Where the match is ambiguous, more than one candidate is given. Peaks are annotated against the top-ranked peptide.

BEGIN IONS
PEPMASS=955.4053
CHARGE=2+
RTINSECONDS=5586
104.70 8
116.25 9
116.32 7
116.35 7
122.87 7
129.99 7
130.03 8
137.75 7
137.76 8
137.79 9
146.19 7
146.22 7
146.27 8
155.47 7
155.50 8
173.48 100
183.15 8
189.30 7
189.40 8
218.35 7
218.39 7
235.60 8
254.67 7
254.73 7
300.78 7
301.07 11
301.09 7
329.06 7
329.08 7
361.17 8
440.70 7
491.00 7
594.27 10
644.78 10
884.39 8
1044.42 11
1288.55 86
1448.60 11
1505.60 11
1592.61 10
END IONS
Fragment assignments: 884.39 is y7+, 1044.42 is y8+ +C[+57.0215], 1288.55 is y10+ +PF, 644.78 is y10++, 1505.60 is y12+ +GC[+57.0215]
Top hit: FGISGC[+57.0215]PFC[+57.0215]C[+57.0215]GESYLR (good)
Mods: carbamidomethylation on C6, carbamidomethylation on C9 and carbamidomethylation on C10 | Molecular formula: C82H120N22O25S3 | Calculated mass: 1908.7957 Da | Precursor error: +0.2 ppm | Bonds covered: 4 of 15 | Protein: Sulfite reductase, assimilatory-type (DVU_1597, Q05805) | Position in protein: 126-141 | Order not fixed by the main ion series: F1-S4, G5-C6, P7-F8, C10-R16

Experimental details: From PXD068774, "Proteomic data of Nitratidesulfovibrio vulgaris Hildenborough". Species of origin: Nitratidesulfovibrio vulgaris str. Hildenborough. Conditions of this sample: strain: Hildenborough DSM 644; material: whole cell pellet; treatment: no sulfamethoxazole; dose: 0 µM; medium: hydrogen, acetate, sulfate; time: day 31, late stationary phase; extract: tryptic digest of crude extract. The peptides come from proteins digested with trypsin. Note that the data were acquired on Orbitrap Fusion with HCD fragmentation.